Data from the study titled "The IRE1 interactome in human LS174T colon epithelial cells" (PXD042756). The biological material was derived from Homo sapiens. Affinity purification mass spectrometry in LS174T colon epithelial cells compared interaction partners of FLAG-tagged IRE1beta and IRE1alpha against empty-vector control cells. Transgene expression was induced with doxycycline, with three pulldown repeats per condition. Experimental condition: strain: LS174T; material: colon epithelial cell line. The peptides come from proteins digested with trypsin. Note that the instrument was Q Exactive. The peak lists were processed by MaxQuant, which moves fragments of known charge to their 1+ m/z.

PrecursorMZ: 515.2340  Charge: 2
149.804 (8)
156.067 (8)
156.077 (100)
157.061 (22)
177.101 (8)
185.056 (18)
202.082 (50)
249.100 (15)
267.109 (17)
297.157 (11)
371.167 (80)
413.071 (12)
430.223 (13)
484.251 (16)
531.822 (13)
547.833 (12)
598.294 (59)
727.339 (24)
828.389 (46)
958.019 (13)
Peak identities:
ion	m/z
y1	156.077
b2-NH3	185.056
b2	202.082
y2-NH3	267.109
y3	371.167
y4	484.251
y5	598.294
y6	727.339
y7	828.389
Call: SNTENLSQH (prob. 99%)
Calculated mass: 1028.4523 Da | Error: +1.1 ppm | Cleavages seen: 6 of 8 | Source protein: LIM domain and actin-binding protein 1 (LIMA1, Q9UHB6) | Protein positions: 55-63 | Observed mass: 1028.453 Da | Order taken from the database: S1-N2, S7-Q8